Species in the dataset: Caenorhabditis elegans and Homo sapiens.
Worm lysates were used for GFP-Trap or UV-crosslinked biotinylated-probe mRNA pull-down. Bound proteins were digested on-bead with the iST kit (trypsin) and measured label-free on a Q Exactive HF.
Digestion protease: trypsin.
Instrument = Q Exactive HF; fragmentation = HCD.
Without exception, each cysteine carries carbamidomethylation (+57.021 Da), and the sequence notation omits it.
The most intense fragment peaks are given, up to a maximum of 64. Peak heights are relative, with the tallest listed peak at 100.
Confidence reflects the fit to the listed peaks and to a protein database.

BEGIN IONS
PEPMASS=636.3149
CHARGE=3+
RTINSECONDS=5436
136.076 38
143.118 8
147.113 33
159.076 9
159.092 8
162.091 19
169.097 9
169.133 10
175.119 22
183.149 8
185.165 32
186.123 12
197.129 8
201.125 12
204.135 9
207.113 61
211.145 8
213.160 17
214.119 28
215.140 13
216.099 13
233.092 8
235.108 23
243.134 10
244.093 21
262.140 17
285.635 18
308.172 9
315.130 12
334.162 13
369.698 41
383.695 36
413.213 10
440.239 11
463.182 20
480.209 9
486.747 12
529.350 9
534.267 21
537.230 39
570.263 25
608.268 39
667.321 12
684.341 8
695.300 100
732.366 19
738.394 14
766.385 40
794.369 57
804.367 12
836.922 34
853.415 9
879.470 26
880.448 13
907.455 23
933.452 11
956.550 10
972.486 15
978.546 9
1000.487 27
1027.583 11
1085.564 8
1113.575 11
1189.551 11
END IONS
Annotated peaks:
mz,ion
147.113,y1
262.140,y2
480.209,y3
537.230,y4
608.268,y5
695.300,y6
794.369,y7
907.455,y8
836.922,y15²⁺
235.108,b2
804.367,b7
1000.487,b9
1113.575,b10
463.182,y3-NH3
1085.564,y10-H2O
207.113,a2
972.486,a9
159.076,int. SA
169.133,int. PV-CO
185.165,int. VI-CO
197.129,int. PV
213.160,int. VI
216.099,int. SAG
570.263,int. PSNRD
667.321,int. PSNRDP
159.092,W immonium
Plausible peptides:
* FSPSNRDPVIVSAGW(diox)DK | 0.90
Modifications: dioxidation on W15
Molecular formula: C84H127N23O28
Error: +0.4 ppm
Matched intensity: 53%
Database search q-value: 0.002
Source protein: Small ribosomal subunit protein RACK1 (rack-1, Q21215)
Species: Caenorhabditis elegans
Precursor neutral mass: 1905.923 Da